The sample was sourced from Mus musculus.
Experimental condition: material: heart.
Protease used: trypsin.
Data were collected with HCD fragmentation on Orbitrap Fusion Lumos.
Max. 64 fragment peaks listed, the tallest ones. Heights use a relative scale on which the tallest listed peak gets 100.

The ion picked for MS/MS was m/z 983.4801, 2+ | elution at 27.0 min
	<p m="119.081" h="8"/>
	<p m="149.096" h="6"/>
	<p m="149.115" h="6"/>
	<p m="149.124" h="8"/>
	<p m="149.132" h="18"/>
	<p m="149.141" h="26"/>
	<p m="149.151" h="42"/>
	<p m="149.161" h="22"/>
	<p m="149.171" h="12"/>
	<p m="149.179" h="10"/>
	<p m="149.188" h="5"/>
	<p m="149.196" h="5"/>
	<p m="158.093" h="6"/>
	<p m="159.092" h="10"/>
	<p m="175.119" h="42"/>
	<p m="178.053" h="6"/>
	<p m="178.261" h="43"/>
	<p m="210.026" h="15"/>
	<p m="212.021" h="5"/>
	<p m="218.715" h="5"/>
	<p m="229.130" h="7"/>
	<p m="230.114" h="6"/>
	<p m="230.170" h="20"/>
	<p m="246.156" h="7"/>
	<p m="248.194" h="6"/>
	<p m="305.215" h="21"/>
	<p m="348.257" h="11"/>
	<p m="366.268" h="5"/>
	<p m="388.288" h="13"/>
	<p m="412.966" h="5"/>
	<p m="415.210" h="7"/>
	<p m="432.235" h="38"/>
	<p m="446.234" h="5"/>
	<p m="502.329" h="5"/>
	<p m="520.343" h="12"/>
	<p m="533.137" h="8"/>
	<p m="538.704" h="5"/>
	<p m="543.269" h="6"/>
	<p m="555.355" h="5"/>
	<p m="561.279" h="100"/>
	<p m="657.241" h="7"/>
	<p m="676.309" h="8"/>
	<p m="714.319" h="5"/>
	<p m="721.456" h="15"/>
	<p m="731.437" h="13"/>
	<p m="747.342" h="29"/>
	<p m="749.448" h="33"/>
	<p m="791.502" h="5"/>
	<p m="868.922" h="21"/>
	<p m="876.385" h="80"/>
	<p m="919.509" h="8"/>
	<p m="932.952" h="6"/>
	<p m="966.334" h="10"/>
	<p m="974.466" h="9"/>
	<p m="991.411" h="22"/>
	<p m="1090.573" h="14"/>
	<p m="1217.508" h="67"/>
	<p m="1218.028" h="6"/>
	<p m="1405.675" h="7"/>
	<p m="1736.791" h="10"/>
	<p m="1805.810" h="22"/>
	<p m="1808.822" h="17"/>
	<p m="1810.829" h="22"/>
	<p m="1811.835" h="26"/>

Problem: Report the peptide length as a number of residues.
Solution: 14 residues.

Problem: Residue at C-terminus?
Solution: Arginine, i.e. R.

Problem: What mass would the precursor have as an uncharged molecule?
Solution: The calculation (m/z − 1.00728) × 2 returns 1964.946 Da.

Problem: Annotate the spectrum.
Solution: 561.28 is y4 | 876.39 is y7 | 1217.51 is y10 | 175.12 is y1 | 432.24 is y3 | 749.45 is b4 | 747.34 is y6 | 991.41 is y8 | 305.22 is tag ion | 868.92 is y12 2+ | 721.46 is a4 | 1090.57 is b7 | 731.44 is b4-H2O | 520.34 is int(SK[TMTpro]) | 159.09 is imm W | 974.47 is precursor-H2O 2+ | 676.31 is y5 | 657.24 is int(PEDEAD) | 246.16 is y2 | 1405.68 is b10 | 229.13 is y2-NH3 | 415.21 is y3-NH3 | 543.27 is y4-H2O | 158.09 is y1-NH3 | 932.95 is y13 2+ | 230.11 is b2 | 502.33 is int(SK[TMTpro]-H2O)

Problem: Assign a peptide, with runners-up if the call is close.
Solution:
- TQSK[TMTpro]PEDEADEWAR: very strong

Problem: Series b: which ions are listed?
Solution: b2, b4, b7 and b10.

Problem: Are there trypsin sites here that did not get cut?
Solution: There are none.

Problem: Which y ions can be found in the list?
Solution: y1, y2, y3, y4, y5, y6, y7, y8, y10, y12 and y13.